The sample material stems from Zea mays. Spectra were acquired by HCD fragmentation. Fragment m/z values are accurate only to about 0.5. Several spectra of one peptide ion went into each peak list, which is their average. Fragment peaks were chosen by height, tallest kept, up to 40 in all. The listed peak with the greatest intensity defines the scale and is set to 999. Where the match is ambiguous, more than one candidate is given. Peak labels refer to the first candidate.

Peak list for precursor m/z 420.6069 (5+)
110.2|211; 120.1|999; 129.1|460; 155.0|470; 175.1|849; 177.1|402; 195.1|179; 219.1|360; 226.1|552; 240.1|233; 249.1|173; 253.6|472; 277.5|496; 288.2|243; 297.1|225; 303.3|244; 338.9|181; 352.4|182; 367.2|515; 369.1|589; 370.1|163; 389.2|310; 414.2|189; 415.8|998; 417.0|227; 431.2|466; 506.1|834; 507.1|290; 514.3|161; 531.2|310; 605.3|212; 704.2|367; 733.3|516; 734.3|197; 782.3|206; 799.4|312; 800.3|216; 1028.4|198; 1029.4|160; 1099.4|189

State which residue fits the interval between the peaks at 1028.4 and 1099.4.
gap=71.0; residue=alanine (A); residue mass=71.0

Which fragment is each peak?
175.1 y1; 369.1 y3; 506.1 y4; 253.6 y4²⁺; 605.3 y5; 303.3 y5²⁺; 338.9 y6²⁺; 733.3 y7; 367.2 y7²⁺; 415.8 y8²⁺; 1028.4 b8; 1099.4 b9; 219.1 a2; 110.2 Imm-H; 120.1 Imm-F; 370.1 y3 isotope; 507.1 y4 isotope; 734.3 y7 isotope; 1029.4 b8 isotope

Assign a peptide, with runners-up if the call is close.
1. VFEQHEEEAVAPGAVHGHR | 0.99